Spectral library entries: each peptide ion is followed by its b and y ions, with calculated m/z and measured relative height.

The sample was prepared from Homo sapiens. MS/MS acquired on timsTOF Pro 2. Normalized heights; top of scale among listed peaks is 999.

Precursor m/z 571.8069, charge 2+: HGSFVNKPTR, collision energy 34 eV
282.120=401 <b3>
373.219=606 <y3>
429.188=516 <b4>
501.314=360 <y4>
528.257=508 <b5>
615.357=328 <y5>
714.426=778 <y6>
770.394=999 <b7>
861.494=98 <y7>
948.526=581 <y8>
1005.548=549 <y9>

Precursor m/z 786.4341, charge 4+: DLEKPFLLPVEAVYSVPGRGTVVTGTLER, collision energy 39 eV
478.776=407 <b8^2+>
518.293=407 <y4>
583.309=400 <b5>
641.358=892 <b11^2+>
671.875=571 <y13^2+>
676.362=692 <y6>
676.877=571 <b12^2+>
721.410=378 <y14^2+>
726.411=742 <b13^2+>
730.377=350 <b6>
764.926=442 <y15^2+>
843.461=335 <b7>
846.457=728 <y16^2+>
895.992=571 <y17^2+>
931.510=621 <y18^2+>
949.519=243 <b17^2+>
956.545=763 <b8>
996.031=999 <y19^2+>
1094.092=385 <y21^2+>
1152.666=157 <b10>
1184.649=492 <b22^2+>
1352.746=185 <b12>
1441.812=64 <y14>
1451.814=392 <b13>

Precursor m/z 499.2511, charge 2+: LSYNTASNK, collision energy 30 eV
261.156=182 <y2>
348.188=177 <y3>
419.225=260 <y4>
520.273=433 <y5>
634.315=537 <y6>
797.379=875 <y7>
884.411=999 <y8>

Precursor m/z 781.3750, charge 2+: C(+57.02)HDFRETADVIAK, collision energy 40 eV
430.302=521 <y4>
717.414=442 <y7>
1017.421=575 <b8>
1132.448=256 <b9>
1231.516=999 <b10>
1344.600=159 <b11>